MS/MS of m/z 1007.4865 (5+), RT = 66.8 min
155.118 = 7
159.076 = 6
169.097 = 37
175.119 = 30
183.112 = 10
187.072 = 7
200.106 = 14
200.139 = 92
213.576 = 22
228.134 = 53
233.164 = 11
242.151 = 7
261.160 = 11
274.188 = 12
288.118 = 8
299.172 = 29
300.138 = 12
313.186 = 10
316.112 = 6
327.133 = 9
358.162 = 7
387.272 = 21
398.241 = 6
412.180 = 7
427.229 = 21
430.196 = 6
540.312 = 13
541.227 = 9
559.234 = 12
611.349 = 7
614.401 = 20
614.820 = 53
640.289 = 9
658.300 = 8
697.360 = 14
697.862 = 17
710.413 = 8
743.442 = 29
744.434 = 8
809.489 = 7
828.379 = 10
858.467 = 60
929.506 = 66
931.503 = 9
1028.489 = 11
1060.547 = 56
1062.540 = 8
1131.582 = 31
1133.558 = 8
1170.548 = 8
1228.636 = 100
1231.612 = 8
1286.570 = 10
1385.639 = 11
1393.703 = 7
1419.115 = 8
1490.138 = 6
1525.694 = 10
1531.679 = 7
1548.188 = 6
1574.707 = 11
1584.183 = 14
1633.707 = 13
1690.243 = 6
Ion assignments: none made
Plausible peptides: no confident match
Precursor neutral mass: 5032.396 Da

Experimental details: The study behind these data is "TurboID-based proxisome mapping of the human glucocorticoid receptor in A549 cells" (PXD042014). Organism of origin: Homo sapiens. The sample: strain: A549; material: cells; extract: streptavidin pull-down of biotinylated proteins. The peptides result from digestion with trypsin. Which instrument and fragmentation? Q Exactive HF and HCD.